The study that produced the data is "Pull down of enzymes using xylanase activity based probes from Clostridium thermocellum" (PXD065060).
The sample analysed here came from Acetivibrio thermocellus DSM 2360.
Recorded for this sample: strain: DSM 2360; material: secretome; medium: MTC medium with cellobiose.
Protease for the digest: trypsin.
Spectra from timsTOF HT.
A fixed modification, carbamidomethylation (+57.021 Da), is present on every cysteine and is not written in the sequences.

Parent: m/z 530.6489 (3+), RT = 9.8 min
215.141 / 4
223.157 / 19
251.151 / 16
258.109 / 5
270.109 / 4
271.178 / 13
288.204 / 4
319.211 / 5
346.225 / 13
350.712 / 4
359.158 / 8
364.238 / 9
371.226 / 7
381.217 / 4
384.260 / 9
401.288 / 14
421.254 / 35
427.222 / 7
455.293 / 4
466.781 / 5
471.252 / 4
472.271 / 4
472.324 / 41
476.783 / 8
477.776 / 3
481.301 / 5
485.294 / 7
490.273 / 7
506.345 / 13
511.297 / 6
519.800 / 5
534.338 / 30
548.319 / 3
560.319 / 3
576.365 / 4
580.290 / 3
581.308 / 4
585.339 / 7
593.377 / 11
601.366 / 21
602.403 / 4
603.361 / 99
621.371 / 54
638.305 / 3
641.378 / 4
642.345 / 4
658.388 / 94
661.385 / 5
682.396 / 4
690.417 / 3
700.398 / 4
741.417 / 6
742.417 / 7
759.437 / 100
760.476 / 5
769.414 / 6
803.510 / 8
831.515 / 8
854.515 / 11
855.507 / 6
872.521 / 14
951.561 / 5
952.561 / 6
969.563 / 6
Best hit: HLLGISPLTGEALLR (confident, 99%)
Modified residues: none
Chemical formula: C72H124N20O20
Mass error: -3.3 ppm
Share of listed intensity explained: 88%
Cleavages seen: 12 of 14
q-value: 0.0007
Protein match: Endo-1,4-beta-xylanase Z (xynZ, P10478)
Residues: 448-462
Taxon: Acetivibrio thermocellus
Order taken from the database: H1-L2, L14-R15
Peak identities:
int(LT)	215.141
a2	223.157
b2	251.151
int(GEA)	258.109
y2-NH3	271.178
y2	288.204
b3-H2O	346.225
b7-H2O²⁺	350.712
int(TGEA)	359.158
b3	364.238
int(LGIS)	371.226
y3-NH3	384.260
y3	401.288
b4	421.254
y4-NH3	455.293
b9²⁺	466.781
y4	472.324
y9-NH3²⁺	476.783
y9²⁺	485.294
a5	506.345
y10-H2O²⁺	519.800
b5	534.338
y11²⁺	585.339
a6	593.377
y5	601.366
b6-H2O	603.361
b6	621.371
y6	658.388
y13-H2O²⁺	661.385
y7-H2O	741.417
y7-NH3	742.417
y7	759.437
a8	803.510
b8	831.515
y8-H2O	854.515
y8-NH3	855.507
y8	872.521
y9-H2O	951.561
y9-NH3	952.561
y9	969.563